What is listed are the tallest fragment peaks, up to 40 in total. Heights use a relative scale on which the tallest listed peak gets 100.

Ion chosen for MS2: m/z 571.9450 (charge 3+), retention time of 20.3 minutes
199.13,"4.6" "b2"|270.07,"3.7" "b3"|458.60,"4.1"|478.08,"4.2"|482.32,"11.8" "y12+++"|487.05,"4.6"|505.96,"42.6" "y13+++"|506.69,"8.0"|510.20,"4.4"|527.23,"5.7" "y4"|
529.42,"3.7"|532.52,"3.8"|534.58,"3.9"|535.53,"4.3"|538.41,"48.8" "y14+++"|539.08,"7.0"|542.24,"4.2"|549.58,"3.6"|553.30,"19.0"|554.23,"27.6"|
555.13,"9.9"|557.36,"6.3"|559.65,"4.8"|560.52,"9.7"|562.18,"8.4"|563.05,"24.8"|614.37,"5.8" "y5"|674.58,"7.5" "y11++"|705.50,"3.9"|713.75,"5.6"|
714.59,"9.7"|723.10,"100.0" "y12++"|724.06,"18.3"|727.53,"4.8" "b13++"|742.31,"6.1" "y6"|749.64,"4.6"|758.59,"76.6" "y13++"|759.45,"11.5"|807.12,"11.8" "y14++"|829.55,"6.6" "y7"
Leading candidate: TPAPINQYSQSEHNK
Chance of being right: 99%
Other contenders: none found
Formula: C73H112N22O26
Mass error: +0.8 ppm
Bond coverage: 9 of 14
Neutral mass: 1712.813 Da
Residues the ladder does not order: I5-Y8, E12-H13, N14-K15

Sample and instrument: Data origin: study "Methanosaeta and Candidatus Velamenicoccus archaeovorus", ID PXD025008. Conditions of this sample: run type: fraction series; organism: Methanosaeta and Candidatus Velamenicoccus archaeovorus (enrichment culture); material: cells; medium: methanogenic medium with limonene as carbon source; fraction: gel slice 02. The digestion used trypsin. Mass spectrometer: LTQ Orbitrap Velos. Fragmentation method: CID. Expect fragment mass errors of up to 0.5 m/z.